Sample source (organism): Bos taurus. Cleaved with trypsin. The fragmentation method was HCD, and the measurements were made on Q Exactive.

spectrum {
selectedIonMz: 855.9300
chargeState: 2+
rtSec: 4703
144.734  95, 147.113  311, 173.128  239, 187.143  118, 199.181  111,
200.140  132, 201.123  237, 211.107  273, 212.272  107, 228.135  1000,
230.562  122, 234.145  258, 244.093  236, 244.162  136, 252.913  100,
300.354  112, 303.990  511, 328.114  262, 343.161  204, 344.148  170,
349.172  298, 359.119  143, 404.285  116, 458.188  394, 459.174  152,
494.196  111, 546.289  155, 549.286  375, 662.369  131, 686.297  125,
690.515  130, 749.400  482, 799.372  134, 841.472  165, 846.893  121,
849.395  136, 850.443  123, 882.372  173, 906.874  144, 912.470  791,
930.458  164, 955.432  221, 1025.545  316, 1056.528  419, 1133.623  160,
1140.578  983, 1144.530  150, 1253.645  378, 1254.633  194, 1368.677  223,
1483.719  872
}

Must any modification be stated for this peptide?
Yes, the peptide has deamidation on N3.

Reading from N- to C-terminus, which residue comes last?
That is lysine (K).

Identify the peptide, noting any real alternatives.
1. VQN[Deamidated]DIDIYSLTVDSK | 99%

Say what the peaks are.
147.113 y1+; 173.128 internal-SL-CO; 200.140 a2+; 201.123 internal-SL; 211.107 b2-NH3+; 228.135 b2+; 234.145 y2+; 244.093 internal-QN[Deamidated]; 343.161 b3+; 344.148 internal-N[Deamidated]DI; 349.172 y3+; 359.119 internal-QN[Deamidated]D; 458.188 b4+; 459.174 internal-N[Deamidated]DID; 549.286 y5+; 662.369 y6+; 686.297 b6+; 749.400 y7+; 799.372 b7+; 912.470 y8+; 1025.545 y9+; 1140.578 y10+; 1253.645 y11+; 1368.677 y12+; 1483.719 y13+

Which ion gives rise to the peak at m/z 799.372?
The annotation at m/z 799.372 is b7+, which stands for the first 7 residues (VQNDIDI), charge 1+.

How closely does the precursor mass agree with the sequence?
Theoretical m/z = 855.9253, thus error = +5.5 ppm.